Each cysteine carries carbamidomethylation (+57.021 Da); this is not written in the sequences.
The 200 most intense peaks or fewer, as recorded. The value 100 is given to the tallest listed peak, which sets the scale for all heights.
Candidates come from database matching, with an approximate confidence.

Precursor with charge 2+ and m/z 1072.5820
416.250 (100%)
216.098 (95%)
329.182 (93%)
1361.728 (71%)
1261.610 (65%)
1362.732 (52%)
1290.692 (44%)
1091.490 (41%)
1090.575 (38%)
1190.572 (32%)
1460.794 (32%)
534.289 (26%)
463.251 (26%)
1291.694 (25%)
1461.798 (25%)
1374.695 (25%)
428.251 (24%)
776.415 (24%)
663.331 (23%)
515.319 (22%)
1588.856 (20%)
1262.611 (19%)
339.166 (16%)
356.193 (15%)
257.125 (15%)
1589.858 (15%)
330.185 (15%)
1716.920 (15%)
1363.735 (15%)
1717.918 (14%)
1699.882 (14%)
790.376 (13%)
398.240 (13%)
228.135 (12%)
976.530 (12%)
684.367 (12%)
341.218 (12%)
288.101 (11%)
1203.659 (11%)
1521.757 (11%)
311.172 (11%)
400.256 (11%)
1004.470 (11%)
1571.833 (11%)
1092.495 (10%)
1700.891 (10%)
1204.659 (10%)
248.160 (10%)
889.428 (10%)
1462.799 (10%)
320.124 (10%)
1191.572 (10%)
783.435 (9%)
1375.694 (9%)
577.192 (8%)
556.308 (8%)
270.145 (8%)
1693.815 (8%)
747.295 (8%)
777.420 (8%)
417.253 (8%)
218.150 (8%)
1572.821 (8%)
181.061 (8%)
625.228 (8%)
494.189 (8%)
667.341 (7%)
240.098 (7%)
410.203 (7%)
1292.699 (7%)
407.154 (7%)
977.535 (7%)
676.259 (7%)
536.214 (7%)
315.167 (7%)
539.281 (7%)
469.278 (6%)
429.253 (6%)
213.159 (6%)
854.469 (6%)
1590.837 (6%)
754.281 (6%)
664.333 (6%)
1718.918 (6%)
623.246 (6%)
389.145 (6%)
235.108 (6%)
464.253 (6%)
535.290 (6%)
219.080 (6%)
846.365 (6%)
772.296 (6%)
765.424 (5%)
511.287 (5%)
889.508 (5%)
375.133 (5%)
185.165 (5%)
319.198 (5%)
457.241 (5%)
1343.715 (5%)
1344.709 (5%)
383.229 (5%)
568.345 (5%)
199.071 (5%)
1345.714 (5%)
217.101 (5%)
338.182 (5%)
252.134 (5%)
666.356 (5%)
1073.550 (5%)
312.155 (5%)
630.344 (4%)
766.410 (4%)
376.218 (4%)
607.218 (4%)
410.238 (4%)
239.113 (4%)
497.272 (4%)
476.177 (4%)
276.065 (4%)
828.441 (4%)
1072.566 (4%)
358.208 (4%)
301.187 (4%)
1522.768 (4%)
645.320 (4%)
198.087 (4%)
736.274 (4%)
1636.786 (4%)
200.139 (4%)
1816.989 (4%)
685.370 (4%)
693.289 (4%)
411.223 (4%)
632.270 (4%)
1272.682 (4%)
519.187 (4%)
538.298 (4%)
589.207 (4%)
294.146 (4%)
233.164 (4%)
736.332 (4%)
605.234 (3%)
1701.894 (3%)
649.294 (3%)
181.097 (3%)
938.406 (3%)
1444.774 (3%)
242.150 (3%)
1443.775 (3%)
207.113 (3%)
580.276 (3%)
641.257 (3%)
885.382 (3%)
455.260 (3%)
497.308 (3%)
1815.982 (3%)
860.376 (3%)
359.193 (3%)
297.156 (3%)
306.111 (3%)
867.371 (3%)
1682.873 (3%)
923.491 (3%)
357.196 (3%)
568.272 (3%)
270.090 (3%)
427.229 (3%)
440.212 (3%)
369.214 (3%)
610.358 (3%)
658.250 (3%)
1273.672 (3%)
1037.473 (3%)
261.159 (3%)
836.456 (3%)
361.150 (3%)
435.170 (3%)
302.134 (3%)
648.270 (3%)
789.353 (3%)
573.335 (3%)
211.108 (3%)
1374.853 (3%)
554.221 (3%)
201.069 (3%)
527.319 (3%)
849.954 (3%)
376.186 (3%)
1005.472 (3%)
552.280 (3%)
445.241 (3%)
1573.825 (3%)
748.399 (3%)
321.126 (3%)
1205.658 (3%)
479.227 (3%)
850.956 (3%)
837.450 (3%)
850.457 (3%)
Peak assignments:
y2 +TK 248.160
y3 +Q 376.218
y4 +S 463.251
y5 +A 534.289
y6 +E 663.331
y7 +L 776.415
y9 +SL 976.530
y10 +N 1090.575
y11 +I 1203.659
y12 +S 1290.692
y13 +A 1361.728
y14 +V 1460.794
y15 +Q 1588.856
y16 +Q 1716.920
y17 +V 1815.982
b2 +SQ 216.098
b3 +L 329.182
b4 +V 428.251
b5 +Q 556.308
b6 +Q 684.367
b7 +V 783.435
b8 +A 854.469
y3-18 358.208
y3-17 359.193
y4-18 445.241
y6-18 645.320
y12-18 1272.682
y13-18 1343.715
y14-17 1443.775
y15-17 1571.833
y16-17 1699.882
y16-18^2 849.954
b2-18 198.087
b2-17 199.071
b3-18 311.172
b3-17 312.155
b4-18 410.238
b4-17 411.223
b5-18 538.298
b5-17 539.281
b6-18 666.356
b6-17 667.341
b7-18 765.424
b7-17 766.410
b8-18 836.456
b9-18 923.491
a3 301.187
a4 400.256
internal-LV-28 185.165
internal-VQ-28 200.139
internal-LV 213.159
internal-VQ 228.135
internal-QL 242.150
internal-QQ 257.125
internal-SIN-18 297.156
internal-SIN 315.167
internal-QLV 341.218
internal-VQQ 356.193
internal-QQVA 427.229
internal-VQQV 455.260
internal-QLVQ 469.278
b2 isotope 217.101
b3 isotope 330.185
internal-VQQ isotope 357.196
b4 isotope 429.253
y4 isotope 464.253
y5 isotope 535.290
y6 isotope 664.333
b6 isotope 685.370
y7 isotope 777.420
y16-18^2 isotope 850.457
y16-18^2 2nd isotope 850.956
y9 isotope 977.535
y11 isotope 1204.659
y11 2nd isotope 1205.658
y12 isotope 1291.694
y12 2nd isotope 1292.699
y13-18 isotope 1344.709
y13-18 2nd isotope 1345.714
y13 isotope 1362.732
y13 2nd isotope 1363.735
y14-17 isotope 1444.774
y14 isotope 1461.798
y14 2nd isotope 1462.799
y15 isotope 1589.858
y16-17 isotope 1700.891
y16-17 2nd isotope 1701.894
y16 isotope 1717.918
y16 2nd isotope 1718.918
y17 isotope 1816.989
Candidate: SQLVQQVASINSLLEASQTK
Confidence in the match: 99%
Modifications: none
Calculated monoisotopic mass: 2143.1485 Da
Explained intensity: 58%
Cleavages seen: 16 of 19
Measured neutral mass: 2143.149 Da
Stretches of unproven order: S1-Q2, S12-L13, T19-K20
Probable co-eluting peptide: MSSFGDFIAVSDVCDVPTAK, charge 2, m/z 1073.50; its peaks: y2 218.150, b2 219.080, b3 306.111, y3 319.198, y4 416.250, y5 515.319, b6 625.228, y6 630.344, b7 772.296, y7 790.376, b8 885.382, y9 1004.470, y11 1190.572, y12 1261.610, y13 1374.695, y14 1521.757, y15 1636.786, y16 1693.815

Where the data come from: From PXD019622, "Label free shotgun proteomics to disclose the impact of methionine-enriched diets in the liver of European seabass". Sampled organism(s): Dicentrarchus labrax. Experimental condition: material: liver; time: 85 days of feeding. The proteins underwent trypsin digestion. The mass spectrometer was Q Exactive.